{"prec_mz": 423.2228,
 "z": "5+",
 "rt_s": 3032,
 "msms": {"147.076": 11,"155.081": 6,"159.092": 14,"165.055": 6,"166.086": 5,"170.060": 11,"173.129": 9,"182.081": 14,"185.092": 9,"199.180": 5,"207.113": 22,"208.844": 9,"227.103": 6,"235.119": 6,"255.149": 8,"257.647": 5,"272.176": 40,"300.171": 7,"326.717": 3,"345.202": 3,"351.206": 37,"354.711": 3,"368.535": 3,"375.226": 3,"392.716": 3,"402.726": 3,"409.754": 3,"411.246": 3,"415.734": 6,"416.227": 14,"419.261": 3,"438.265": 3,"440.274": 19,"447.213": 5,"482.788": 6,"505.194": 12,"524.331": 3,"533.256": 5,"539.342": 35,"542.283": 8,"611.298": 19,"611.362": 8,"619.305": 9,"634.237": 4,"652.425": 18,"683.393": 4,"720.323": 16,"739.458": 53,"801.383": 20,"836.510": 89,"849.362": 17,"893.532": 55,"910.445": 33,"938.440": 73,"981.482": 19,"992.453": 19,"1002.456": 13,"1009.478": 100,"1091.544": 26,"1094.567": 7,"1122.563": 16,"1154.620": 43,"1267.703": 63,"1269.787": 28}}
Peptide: WISKPEYDEAGPSIVHRK
Est. probability: 0.90
Alternatives: n/a
Molecular formula: C96H146N26O28 | Calculated mass: 2111.0800 Da | Intensity explained: 33% | Bond coverage: 8 of 17 | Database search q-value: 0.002 | Taxon: Homo sapiens | Precursor neutral mass: 2111.078 Da
Assigned peaks: y3 = 440.274 | y4 = 539.342 | y5 = 652.425 | y5++ = 326.717 | y6 = 739.458 | y7 = 836.510 | y8 = 893.532 | y9++ = 482.788 | b2 = 300.171 | y7-H2O++ = 409.754 | y8-H2O++ = 438.265 | b8-NH3 = 1002.456 | a2 = 272.176 | int PEYD = 505.194 | int PEYDE = 634.237 | imm W = 159.092

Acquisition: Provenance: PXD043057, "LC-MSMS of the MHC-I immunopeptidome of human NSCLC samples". The sample originates from Homo sapiens. Conditions of this sample: material: lung tumor tissue; clinical group: non-small cell lung carcinoma; extract: MHC class I immunoprecipitation (W6/32), eluted peptides. No protease digestion was performed before the peptides were measured. The data come from orbitrap.